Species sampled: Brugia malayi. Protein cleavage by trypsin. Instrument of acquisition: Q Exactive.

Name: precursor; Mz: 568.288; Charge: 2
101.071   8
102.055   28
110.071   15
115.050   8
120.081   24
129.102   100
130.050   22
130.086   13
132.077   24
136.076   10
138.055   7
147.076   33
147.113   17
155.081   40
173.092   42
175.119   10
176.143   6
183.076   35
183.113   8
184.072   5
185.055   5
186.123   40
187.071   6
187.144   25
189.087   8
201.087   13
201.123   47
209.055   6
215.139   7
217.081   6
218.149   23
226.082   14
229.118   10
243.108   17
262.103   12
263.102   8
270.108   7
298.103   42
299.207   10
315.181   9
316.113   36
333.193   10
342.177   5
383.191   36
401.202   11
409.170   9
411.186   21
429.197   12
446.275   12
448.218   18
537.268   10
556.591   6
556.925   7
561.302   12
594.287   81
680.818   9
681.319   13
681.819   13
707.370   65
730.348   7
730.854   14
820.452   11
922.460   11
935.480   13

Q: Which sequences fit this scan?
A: {"EADILGKFDQ": "strong"}

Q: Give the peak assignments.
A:
ion	m/z
imm Q	101.07
a(1)	102.06
imm F	120.08
y(1)-NH3	130.05
y(1)	147.08
a(2)	173.09
b(2)-H2O	183.08
internal-GK	186.12
internal-AD	187.07
b(2)	201.09
internal-DI-CO	201.12
internal-DI	229.12
y(2)	262.10
internal-FD	263.10
b(3)-H2O	298.10
internal-LGK	299.21
b(3)	316.11
internal-GKF	333.19
a(4)	401.20
y(3)	409.17
b(4)-H2O	411.19
b(4)	429.20
internal-LGKF	446.28
internal-GKFD	448.22
y(4)	537.27
y(5)	594.29
y(6)	707.37
y(7)	820.45
y(8)	935.48